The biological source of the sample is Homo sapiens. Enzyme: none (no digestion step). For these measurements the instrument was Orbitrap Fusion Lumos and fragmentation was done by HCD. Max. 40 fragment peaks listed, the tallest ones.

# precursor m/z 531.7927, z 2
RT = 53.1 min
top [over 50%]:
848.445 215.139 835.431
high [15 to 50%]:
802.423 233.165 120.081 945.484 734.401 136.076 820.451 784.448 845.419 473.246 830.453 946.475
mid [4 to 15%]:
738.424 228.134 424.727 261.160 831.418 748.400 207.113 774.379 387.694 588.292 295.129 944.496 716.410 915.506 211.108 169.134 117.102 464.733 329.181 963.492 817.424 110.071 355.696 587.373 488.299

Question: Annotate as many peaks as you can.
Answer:
120.081,Imm-F
215.139,y2
233.165,a2
261.160,b2
329.181,y3
424.727,b7 2+
488.299,b4
734.401,b6
738.424,y7-CH4SO
784.448,b7-CH4SO
802.423,y7
820.451,a7
831.418,b7-NH3
848.445,b7
915.506,y8

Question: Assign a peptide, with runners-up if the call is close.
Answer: FLARVM(ox)NPV (0.99)

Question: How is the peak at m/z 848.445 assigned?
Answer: Ion b7 is the peak at m/z 848.445: the first 7 residues (FLARVMN), charge 1+.

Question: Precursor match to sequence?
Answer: From the calculated m/z, 531.7919, an error of +1.6 ppm follows.

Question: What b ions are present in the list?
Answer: b2, b4, b6 and b7.

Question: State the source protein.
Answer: Corticosteroid-binding globulin (SERPINA6, P08185), residues 397 to 405.